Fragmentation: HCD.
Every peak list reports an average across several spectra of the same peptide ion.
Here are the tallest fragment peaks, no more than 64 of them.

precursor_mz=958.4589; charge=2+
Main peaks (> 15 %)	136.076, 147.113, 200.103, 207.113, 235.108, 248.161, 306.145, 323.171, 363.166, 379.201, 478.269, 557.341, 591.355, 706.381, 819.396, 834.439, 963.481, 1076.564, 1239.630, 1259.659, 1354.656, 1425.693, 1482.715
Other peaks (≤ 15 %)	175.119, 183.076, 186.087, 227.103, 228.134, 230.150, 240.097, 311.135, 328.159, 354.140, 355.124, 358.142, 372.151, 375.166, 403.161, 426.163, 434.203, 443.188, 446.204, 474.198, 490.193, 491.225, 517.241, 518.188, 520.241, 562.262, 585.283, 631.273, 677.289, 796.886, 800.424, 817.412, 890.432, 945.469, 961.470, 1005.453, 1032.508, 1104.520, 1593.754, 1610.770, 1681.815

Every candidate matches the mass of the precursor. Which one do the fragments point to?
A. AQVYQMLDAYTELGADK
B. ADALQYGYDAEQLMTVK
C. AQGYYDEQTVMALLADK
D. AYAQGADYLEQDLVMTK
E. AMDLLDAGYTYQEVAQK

D

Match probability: 99%
Peak identities: 136.076 imm(Y), 147.113 y1, 186.087 internal QG, 200.103 internal AQ, 207.113 a2, 230.150 y2-18, 235.108 b2, 248.161 y2, 306.145 b3, 328.159 internal AQGA, 363.166 internal YAQ, 372.151 internal QGAD, 379.201 y3, 434.203 b4, 474.198 b5-17, 478.269 y4, 491.225 b5, 562.262 b6, 591.355 y5, 677.289 b7, 706.381 y6, 796.886 y14-18^2+, 817.412 y7-17, 834.439 y7, 945.469 y8-18, 963.481 y8, 1076.564 y9, 1239.630 y10, 1354.656 y11, 1425.693 y12, 1482.715 y13, 1593.754 y14-17, 1610.770 y14, 1681.815 y15